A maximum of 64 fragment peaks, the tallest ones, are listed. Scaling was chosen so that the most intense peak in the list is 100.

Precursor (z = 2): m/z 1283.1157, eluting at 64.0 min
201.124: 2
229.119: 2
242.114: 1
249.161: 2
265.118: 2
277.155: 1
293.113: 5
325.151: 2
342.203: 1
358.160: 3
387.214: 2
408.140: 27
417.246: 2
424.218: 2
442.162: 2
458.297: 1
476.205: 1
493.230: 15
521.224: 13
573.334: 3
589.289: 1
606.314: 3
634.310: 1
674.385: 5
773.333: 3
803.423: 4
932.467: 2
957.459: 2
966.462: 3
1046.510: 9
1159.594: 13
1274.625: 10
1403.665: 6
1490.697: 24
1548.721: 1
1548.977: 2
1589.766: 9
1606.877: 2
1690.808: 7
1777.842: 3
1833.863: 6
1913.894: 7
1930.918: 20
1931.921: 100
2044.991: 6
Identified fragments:
417.246 y_3
573.334 y_5
674.385 y_6
803.423 y_7
932.467 y_8
1046.510 y_9
1159.594 y_10
1274.625 y_11
1403.665 y_12
1490.697 y_13
1589.766 y_14
1690.808 y_15
1777.842 y_16
1931.921 y_18
966.462 y_18^2
2044.991 y_19
293.113 b_2
408.140 b_3
521.224 b_4
634.310 b_5
1913.894 y_18-18
957.459 y_18-18^2
265.118 a_2
493.230 a_4
606.314 a_5
201.124 internal-TV
229.119 internal-DI
242.114 internal-PGS
342.203 internal-DII
358.160 internal-EDI
Candidate: YEDIIPGSTVSEDINEETGVIER
Probability correct: 99%
Mods: none
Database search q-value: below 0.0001
Protein: DNA-directed RNA polymerase subunit beta' (rpoC, A0AAE6M8H3)
Observed mass: 2564.217 Da

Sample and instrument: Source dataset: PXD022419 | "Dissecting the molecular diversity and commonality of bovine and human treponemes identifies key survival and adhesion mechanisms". Sample details: organism: Treponema phagedenis; material: cell pellet. Protease for the digest: trypsin. Mass spectrometer: Q Exactive.